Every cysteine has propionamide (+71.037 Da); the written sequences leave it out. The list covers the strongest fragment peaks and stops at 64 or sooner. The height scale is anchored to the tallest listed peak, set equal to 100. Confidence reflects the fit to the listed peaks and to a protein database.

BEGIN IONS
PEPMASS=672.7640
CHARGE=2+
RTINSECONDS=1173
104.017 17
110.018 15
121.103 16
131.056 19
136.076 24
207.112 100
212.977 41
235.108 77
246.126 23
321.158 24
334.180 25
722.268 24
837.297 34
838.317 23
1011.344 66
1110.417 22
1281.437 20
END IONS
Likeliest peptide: AYVCDGDNDCK - 0.99
Modifications: only the fixed ones
Elemental formula: C53H81N15O22S2
Calculated mass: 1343.5122 Da
Error: +0.9 ppm
Explained intensity: 69%
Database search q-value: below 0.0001
Protein match: Low-density lipoprotein receptor-related protein 2 (LRP2, F1N6H1)
Location: 3044-3054
Species: Bos taurus
Measured neutral mass: 1343.513 Da
Order not fixed by the main ion series: A1-Y2, G6-D9, C10-K11
Fragment assignments: 321.158 = y2, 722.268 = y6, 837.297 = y7, 1011.344 = y8, 1110.417 = y9, 235.108 = b2, 334.180 = b3, 207.112 = a2, 136.076 = Imm-Y

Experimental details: Species of origin: Bos taurus. Sample details: strain: German Holstein; material: kidney cortex and medulla; medium: total mixed ration, 15% crude protein. Enzyme used for proteolysis: trypsin. Data were collected on Q Exactive HF.